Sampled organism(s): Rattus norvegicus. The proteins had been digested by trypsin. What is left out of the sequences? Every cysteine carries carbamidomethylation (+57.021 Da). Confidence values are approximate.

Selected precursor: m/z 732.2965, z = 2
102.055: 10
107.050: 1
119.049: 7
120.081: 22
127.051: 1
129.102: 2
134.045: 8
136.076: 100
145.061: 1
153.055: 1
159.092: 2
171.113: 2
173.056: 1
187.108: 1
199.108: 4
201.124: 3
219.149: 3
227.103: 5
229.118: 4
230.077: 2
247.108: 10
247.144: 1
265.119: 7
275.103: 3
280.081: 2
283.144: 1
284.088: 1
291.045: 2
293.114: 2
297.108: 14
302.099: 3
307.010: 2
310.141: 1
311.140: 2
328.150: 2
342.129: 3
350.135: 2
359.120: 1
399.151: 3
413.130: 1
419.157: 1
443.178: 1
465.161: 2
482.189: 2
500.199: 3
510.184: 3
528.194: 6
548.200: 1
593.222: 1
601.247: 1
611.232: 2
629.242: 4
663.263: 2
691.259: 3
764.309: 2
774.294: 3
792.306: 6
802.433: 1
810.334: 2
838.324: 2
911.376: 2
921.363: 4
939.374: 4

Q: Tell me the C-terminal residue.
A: D, aspartate.

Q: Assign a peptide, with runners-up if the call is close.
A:
1. TPEDGEYFVEYD	0.99

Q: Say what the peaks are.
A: 134.045 y1; 297.108 y2; 199.108 b2; 328.150 b3; 443.178 b4; 500.199 b5; 629.242 b6; 792.306 b7; 939.374 b8; 310.141 b3-H2O; 482.189 b5-H2O; 611.232 b6-H2O; 774.294 b7-H2O; 921.363 b8-H2O; 171.113 a2; 601.247 a6; 764.309 a7; 911.376 a8; 145.061 int. DG-CO; 173.056 int. DG; 201.124 int. VE-CO; 219.149 int. FV-CO; 227.103 int. PE; 229.118 int. VE; 247.144 int. FV; 265.119 int. EY-CO; 275.103 int. EY-H2O; 283.144 int. YF-CO; 284.088 int. EDG-H2O; 293.114 int. EY; 302.099 int. EDG; 311.140 int. YF; 342.129 int. PED; 350.135 int. GEY; 399.151 int. PEDG; 465.161 int. DGEY; 528.194 int. PEDGE; 691.259 int. PEDGEY; 102.055 imm(E); 120.081 imm(F); 136.076 imm(Y)